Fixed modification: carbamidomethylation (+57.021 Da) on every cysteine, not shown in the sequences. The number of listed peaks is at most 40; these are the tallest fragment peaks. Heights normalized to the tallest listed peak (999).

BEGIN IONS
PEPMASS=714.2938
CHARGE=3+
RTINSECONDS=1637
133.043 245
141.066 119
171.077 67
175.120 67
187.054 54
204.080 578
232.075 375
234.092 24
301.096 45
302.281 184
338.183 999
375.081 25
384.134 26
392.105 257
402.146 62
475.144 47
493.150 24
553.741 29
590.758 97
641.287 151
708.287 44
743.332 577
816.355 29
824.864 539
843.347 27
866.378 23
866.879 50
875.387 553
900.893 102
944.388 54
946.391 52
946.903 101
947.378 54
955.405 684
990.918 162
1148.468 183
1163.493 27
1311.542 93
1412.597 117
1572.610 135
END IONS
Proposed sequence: CACTYGFTGPQCERDYR (prob. 0.99)
Formula: C88H129N27O30S3
Mass error: +1.6 ppm
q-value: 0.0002
Protein's organism: Homo sapiens
Observed mass: 2139.860 Da
Order not shown by the fragments: G6-F7, G9-D15
Peak annotations: 133.043 a(1) | 175.120 y(1) | 204.080 a(2) | 232.075 b(2) | 338.183 y(2) | 392.105 b(3) | 475.144 b(4)-H2O | 493.150 b(4) | 553.741 y(8)-NH3++ | 590.758 y(9)++ | 641.287 y(10)++ | 708.287 precursor-H2O+++ | 743.332 y(12)++ | 816.355 y(13)-NH3++ | 824.864 y(13)++ | 866.378 y(14)-H2O++ | 866.879 y(14)-NH3++ | 875.387 y(14)++ | 946.391 y(15)-H2O++ | 955.405 y(15)++ | 990.918 y(16)++ | 1163.493 y(9)-NH3

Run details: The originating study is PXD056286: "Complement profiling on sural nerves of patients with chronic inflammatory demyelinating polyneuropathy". Derived from Homo sapiens. Nerve lysed in 5% SDS Tris buffer with sonication, reduced with TCEP, alkylated with IAA, S-Trap trypsin digestion. 1 µg peptides on nanoLC C18 120 min gradient, Q Exactive HF, DDA. The sample: material: sural nerve. Digested with trypsin. The measurements used Q Exactive HF as the mass spectrometer and HCD for fragmentation.